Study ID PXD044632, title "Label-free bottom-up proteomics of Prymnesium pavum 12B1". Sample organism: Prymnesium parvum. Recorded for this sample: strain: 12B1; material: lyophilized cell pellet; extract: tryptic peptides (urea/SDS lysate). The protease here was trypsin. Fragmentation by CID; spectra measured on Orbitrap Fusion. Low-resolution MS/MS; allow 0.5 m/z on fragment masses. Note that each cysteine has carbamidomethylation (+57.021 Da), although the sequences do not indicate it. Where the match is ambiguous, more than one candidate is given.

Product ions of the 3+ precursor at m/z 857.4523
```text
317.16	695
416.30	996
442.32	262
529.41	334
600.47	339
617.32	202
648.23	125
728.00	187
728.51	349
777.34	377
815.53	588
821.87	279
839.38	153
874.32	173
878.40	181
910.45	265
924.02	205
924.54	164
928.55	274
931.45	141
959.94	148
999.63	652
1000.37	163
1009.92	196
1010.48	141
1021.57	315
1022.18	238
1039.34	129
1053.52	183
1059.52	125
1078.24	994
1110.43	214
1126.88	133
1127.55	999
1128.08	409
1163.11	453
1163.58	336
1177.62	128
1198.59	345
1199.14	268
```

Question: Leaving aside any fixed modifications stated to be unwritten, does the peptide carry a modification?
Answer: No, nothing to report.

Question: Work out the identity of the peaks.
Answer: [(317.16, "y3"), (416.30, "y4"), (529.41, "y5"), (600.47, "y6"), (728.51, "y7"), (815.53, "y8"), (928.55, "y9"), (999.63, "y10"), (648.23, "b6"), (931.45, "b9"), (1059.52, "b10"), (821.87, "b16^2+"), (878.40, "b17^2+"), (1021.57, "b20^2+"), (1078.24, "b21^2+"), (1128.08, "b22^2+"), (1163.11, "b23^2+"), (1198.59, "b24^2+"), (728.00, "b14-18^2+")]

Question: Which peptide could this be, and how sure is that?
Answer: AFVESNPDAKPQSTVALSQALVAAR, 99%

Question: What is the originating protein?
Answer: PDZ domain-containing protein (AB1Y20_005704, A0AB34J0D3), residues 531 to 555.

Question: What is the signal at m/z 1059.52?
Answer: m/z 1059.52, ion b10, the first 10 residues (AFVESNPDAK), charge 1+.

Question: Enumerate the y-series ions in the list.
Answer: y3, y4, y5, y6, y7, y8, y9 and y10.

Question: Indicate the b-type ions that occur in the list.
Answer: b6, b9, b10, b16, b17, b20, b21, b22, b23 and b24.